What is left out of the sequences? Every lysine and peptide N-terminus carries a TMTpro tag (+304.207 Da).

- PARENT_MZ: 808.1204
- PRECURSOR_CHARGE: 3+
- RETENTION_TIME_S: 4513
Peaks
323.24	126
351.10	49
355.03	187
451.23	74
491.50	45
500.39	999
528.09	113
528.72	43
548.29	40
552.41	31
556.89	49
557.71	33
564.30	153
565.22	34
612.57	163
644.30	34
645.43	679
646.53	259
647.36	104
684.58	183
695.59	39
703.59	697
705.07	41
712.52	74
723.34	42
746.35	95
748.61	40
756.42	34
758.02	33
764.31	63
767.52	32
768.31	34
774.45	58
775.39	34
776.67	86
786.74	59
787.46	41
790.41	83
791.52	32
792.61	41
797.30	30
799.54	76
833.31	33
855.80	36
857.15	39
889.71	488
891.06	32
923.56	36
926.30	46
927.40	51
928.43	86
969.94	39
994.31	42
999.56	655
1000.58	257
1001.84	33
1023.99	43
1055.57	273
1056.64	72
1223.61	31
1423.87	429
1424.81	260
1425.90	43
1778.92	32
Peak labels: 451.23 is y1 +K, 548.29 is y2 +P, 645.43 is y3 +P, 323.24 is y3++, 774.45 is y4 +E, 999.56 is y6 +PQ, 500.39 is y6++, 556.89 is y7++ +L, 684.58 is y10++ +PAS, 564.30 is b3 +SAT, 1055.57 is b8, 1223.61 is b10 +PA, 612.57 is b10++, 1423.87 is b12 +SL, 712.52 is b12++, 889.71 is b15++ +PQE, 756.42 is y4-H2O, 703.59 is b12-H2O++, 565.22 is b3 isotope, 646.53 is y3 isotope, 1000.58 is y6 isotope, 1056.64 is b8 isotope, 1424.81 is b12 isotope
Candidate peptides:
1) SATPPPAEPASLPQEPPK [99%]
Chemical formula: C97[13C]14H178N22[15N]4O33 | Calculated mass: 2421.3401 Da | From protein: Ras GTPase-activating protein-binding protein 2 (G3bp2, P97379) | Protein positions: 225-242 | Organism: Mus musculus

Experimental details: The biological material was derived from Mus musculus. Sample conditions: strain: E14 embryonic stem cells, DPY30-mAID; material: cells; extract: immunoprecipitate; mixed conditions: vehicle (DMSO) 0 h and auxin 8 h; anti-RNA polymerase II and IgG control pull-downs. The peptides result from digestion with trypsin. Spectra from Orbitrap Fusion Lumos, fragmentation method CID. Fragment m/z values are accurate only to about 0.5.